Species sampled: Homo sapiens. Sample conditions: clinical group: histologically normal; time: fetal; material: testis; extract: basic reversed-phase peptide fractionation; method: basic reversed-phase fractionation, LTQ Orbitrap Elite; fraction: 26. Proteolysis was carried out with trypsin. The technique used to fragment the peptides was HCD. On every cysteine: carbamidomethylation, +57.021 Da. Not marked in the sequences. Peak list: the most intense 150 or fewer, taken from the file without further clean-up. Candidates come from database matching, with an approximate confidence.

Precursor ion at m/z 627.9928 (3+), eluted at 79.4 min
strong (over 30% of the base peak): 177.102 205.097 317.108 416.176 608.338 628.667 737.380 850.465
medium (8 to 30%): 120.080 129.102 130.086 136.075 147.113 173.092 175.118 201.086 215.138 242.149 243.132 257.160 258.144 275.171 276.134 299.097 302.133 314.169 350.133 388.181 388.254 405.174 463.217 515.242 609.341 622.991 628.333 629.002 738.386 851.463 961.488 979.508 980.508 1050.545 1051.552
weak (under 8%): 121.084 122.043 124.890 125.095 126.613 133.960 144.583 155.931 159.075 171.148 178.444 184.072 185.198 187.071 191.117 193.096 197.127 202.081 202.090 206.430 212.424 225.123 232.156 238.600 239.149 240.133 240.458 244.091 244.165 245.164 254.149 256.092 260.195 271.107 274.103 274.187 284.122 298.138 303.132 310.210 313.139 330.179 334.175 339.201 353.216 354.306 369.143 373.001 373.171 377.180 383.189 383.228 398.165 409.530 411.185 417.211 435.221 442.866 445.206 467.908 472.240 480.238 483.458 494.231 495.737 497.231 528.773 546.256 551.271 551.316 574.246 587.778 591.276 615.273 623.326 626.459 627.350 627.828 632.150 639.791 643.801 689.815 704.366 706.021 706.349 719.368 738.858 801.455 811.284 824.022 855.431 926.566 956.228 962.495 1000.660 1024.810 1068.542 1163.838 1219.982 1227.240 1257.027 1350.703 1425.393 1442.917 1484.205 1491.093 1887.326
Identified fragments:
147.11: y1 +K
275.17: y2 +Q
388.25: y3 +L
551.32: y4 +Y
608.34: y5 +G
737.38: y6 +E
850.47: y7 +L
979.51: y8 +E
1050.55: y9 +A
202.08: b2 +(carb)-AS
317.11: b3 +D
416.18: b4 +V
515.24: b5 +V
129.10: y1-H2O
130.09: y1-NH3
257.16: y2-H2O
258.14: y2-NH3
719.37: y6-H2O
961.49: y8-H2O
184.07: b2-H2O
299.10: b3-H2O
398.17: b4-H2O
497.23: b5-H2O
388.18: a4
159.08: internal EG-CO
173.09: internal AE-CO
177.10: internal GF-CO
187.07: internal EG
201.09: internal AE
205.10: internal GF
215.14: internal EL-CO
225.12: internal EL-H2O
242.15: internal LQ
243.13: internal EL
276.13: internal GFA
284.12: internal SDV-H2O
302.13: internal SDV
314.17: internal DVV
334.18: internal GYL
350.13: internal EGY
405.17: internal GFAE
463.22: internal LEGY
120.08: imm(F)
136.08: imm(Y)
121.08: imm(F) isotope
202.09: internal AE isotope
609.34: y5 isotope
738.39: y6 isotope
851.46: y7 isotope
962.50: y8-H2O isotope
980.51: y8 isotope
1051.55: y9 isotope
Possible sequences:
  (carb)-ASDVVLGFAELEGYLQK (near certain, 99%)
Modified residues: carbamylation on the N-terminus
Elemental formula: C85H132N20O28
Calculated mass: 1880.9520 Da
Mass error: +2.4 ppm
Share of listed intensity explained: 69%
From protein: Galactose mutarotase (GALM, Q96C23)
Protein positions: 52-68
Organism: Homo sapiens